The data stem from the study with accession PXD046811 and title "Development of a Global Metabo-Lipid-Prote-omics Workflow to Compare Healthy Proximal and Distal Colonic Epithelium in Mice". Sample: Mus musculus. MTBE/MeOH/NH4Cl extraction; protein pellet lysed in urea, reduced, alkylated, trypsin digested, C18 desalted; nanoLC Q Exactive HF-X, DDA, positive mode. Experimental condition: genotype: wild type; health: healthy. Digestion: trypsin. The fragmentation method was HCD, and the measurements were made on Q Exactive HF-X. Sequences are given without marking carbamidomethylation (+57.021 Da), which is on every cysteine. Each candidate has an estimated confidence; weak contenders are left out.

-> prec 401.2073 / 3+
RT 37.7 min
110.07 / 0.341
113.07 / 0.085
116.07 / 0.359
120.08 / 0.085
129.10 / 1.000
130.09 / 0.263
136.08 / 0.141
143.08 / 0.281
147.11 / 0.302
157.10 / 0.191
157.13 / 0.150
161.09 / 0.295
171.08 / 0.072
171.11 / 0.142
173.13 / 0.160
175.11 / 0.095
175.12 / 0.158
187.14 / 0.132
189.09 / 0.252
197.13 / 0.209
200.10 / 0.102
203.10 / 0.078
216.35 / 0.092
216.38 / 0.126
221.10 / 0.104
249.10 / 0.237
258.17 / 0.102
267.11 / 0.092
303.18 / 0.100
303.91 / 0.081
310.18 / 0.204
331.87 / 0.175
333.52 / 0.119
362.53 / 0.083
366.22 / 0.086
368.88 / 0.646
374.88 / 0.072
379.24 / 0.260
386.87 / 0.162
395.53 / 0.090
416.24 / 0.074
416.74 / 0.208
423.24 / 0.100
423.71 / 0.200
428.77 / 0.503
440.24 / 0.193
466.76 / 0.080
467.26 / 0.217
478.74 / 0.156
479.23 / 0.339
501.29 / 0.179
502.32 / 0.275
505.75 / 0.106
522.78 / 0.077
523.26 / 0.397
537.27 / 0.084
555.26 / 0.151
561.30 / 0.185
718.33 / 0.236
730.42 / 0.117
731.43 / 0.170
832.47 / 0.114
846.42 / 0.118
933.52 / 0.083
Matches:
#1 (carb)-LAQKYDHQR: probable
Modifications: carbamylation on the N-terminus
Formula: C51H80N18O16
Precursor error: +0.1 ppm
Explained intensity: 32%
Cleavages seen: 6 of 8
Protein match: Calponin-1 (Cnn1, Q08091)
Protein positions: 22-30
Species: Mus musculus
Order not shown by the fragments: A2-Q3, Q8-R9
Fragment matches: 303.18 y2 | 440.24 y3 | 555.26 y4 | 718.33 y5 | 846.42 y6 | 423.71 y6++ | 523.26 y8++ | 157.10 b1 | 478.74 y7-H2O++ | 479.23 y7-NH3++ | 467.26 b4-NH3 | 129.10 a1 | 395.53 precursor-NH3+++ | 110.07 imm H | 136.08 imm Y